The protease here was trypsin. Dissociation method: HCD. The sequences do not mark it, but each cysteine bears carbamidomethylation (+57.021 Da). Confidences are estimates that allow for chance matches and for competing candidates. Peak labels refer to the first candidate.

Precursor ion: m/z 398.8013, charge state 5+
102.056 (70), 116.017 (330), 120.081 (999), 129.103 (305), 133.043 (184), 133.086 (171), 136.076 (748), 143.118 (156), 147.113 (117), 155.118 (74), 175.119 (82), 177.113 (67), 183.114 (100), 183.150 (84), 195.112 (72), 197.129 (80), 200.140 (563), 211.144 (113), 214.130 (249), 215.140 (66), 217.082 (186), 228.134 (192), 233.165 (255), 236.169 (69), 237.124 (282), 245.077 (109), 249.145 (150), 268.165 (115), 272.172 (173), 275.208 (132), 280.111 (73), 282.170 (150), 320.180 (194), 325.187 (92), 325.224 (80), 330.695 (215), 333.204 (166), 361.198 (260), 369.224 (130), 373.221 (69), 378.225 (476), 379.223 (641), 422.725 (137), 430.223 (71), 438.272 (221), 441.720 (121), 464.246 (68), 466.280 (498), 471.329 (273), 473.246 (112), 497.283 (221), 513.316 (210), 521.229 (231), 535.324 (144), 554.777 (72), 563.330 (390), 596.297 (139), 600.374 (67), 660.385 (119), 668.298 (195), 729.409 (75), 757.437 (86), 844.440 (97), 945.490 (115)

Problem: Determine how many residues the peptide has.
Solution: Its length is 16 residues.

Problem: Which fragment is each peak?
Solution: imm E at 102.06, imm F at 120.08, y_1-H2O at 129.10, imm C(cam) at 133.04, imm Y at 136.08, y_1 at 147.11, b_2 at 214.13, y_4 2+ at 236.17, y_2 at 275.21, PVK internal at 325.22, a_3 at 333.20, b_3 at 361.20, y_7 2+ at 422.73, b_7 2+ at 441.72, y_8-H2O 2+ at 464.25, y_4 at 471.33, y_8 2+ at 473.25, b_4 at 521.23, y_9 2+ at 554.78, y_10-H2O 2+ at 596.30, y_5 at 600.37, b_5 at 668.30, y_6 at 729.41, y_7 at 844.44, y_8 at 945.49

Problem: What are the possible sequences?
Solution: RGFCFITYTDEEPVKK
Reliability: 99%